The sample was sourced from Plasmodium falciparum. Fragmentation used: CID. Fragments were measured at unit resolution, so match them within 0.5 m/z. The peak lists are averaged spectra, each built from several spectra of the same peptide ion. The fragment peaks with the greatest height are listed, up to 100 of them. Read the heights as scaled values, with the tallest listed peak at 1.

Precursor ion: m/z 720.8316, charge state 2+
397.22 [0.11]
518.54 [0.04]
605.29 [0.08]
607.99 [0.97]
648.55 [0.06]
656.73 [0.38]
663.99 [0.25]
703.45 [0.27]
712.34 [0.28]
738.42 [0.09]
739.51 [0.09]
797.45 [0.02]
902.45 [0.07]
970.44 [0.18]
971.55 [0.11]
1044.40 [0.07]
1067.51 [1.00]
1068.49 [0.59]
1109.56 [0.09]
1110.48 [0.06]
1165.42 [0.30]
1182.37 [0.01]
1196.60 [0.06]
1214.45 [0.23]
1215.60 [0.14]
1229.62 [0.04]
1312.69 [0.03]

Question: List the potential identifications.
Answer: KFPS(+79.97)YNNIYSK [99%]

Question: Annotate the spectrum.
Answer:
| m/z | ion |
|---|---|
| 397.22 | y3 |
| 605.29 | b5-H3PO4 |
| 607.99 | y10-H3PO4++ |
| 656.73 | y10++ |
| 703.45 | b5 |
| 738.42 | y6 |
| 970.44 | y8-H3PO4 |
| 971.55 | y8-H3PO4 13C |
| 1044.40 | b8 |
| 1067.51 | y9-H3PO4 |
| 1068.49 | y8 |
| 1109.56 | b9-H3PO4 |
| 1110.48 | b9-H3PO4 13C |
| 1165.42 | y9 |
| 1196.60 | b10-H3PO4 |
| 1214.45 | y10-H3PO4 |
| 1215.60 | y10-H3PO4 13C |
| 1312.69 | y10 |

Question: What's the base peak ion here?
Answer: The signal at m/z 1067.51 is annotated y9-H3PO4: the last 9 residues (PSYNNIYSK), charge 1+ after loss of phosphoric acid.

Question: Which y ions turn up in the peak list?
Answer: y3, y6, y8, y9 and y10.

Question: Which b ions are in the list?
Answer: b5 and b8.